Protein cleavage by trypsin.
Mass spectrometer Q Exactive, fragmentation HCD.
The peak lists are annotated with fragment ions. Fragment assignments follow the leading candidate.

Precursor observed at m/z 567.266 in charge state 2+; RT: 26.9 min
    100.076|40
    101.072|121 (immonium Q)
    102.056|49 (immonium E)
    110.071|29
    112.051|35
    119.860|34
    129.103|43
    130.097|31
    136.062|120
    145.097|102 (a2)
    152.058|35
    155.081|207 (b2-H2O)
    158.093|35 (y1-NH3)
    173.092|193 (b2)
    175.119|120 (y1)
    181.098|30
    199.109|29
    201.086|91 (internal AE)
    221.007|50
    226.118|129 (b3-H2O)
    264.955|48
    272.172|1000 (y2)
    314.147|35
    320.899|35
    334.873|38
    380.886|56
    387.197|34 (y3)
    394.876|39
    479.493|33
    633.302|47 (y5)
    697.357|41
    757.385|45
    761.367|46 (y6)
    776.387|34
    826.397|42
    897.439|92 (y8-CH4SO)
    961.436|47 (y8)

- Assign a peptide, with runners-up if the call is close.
  ATAEQVM[Oxidation]DPR (confident)